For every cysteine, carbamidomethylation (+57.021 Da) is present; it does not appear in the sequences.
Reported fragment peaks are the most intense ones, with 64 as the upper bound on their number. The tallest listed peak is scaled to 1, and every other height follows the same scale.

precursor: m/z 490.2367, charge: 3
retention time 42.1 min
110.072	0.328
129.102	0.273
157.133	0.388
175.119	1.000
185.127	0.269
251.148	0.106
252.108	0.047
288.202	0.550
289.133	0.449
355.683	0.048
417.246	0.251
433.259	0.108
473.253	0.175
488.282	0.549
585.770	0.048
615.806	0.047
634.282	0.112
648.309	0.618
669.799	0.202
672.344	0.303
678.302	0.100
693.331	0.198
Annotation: 110.072 [imm H], 157.133 [a2], 175.119 [y1], 185.127 [b2], 252.108 [NH internal], 288.202 [y2], 417.246 [y3], 488.282 [y4], 585.770 [y9^2+], 634.282 [y10-NH3^2+], 648.309 [y5], 669.799 [y11-NH3^2+], 678.302 [y11^2+], 693.331 [b6]
Candidate: LANHEQQCAELR
P(correct): 0.99
Modifications: only the fixed ones
Elemental formula: C59H97N21O21S
Calculated monoisotopic mass: 1467.6889 Da
Bonds covered: 9 of 11
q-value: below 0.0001

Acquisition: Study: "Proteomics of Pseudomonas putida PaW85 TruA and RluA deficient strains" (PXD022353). In terms of species, the sample is from Pseudomonas putida KT2440. Sample conditions: strain: PaW85 (KT2440 isogenic); material: whole cells; genotype: wild type; medium: M9 glucose + casamino acids; time: mid-log phase. Proteins were proteolysed with trypsin. The measurements were made on LTQ Orbitrap XL.